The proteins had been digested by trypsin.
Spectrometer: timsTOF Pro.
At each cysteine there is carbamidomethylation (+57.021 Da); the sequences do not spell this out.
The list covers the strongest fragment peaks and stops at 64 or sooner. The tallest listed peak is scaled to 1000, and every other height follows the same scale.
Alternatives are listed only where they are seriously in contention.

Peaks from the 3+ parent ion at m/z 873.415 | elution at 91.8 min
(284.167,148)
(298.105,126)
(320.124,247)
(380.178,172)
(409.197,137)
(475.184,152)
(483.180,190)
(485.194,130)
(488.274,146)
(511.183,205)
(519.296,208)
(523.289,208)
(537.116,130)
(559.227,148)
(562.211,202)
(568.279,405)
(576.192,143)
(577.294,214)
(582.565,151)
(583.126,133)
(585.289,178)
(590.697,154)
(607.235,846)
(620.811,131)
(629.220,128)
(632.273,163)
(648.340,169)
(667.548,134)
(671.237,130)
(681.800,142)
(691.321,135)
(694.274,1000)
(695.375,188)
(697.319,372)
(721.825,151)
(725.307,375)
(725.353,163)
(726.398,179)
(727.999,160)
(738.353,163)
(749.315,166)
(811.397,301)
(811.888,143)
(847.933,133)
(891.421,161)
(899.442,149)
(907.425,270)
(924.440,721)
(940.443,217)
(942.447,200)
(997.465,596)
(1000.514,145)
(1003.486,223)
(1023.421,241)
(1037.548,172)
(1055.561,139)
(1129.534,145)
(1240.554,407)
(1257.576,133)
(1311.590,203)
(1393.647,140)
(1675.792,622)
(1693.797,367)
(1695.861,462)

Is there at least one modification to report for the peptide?
The answer is no.

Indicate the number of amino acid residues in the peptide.
23 residues in total.

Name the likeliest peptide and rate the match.
DGFYLEISPVSVANEGEYECVIK, 99%

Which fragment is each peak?
- 519.296: y4
- 648.340: y5
- 811.397: y6
- 940.443: y7
- 997.465: y8
- 1240.554: y10
- 1311.590: y11
- 1693.797: y15
- 320.124: b3
- 483.180: b4
- 725.307: b6
- 1393.647: y12-NH3
- 697.319: y12-NH3²⁺
- 1675.792: y15-H2O
- 1003.486: y18-NH3²⁺
- 907.425: b8-H2O

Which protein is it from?
C1 inhibitor (c1 Inh, Q70W32, Oncorhynchus mykiss), residues 75 to 97; the same sequence is also encoded elsewhere (other genes: 4).

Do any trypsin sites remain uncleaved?
Count: 0.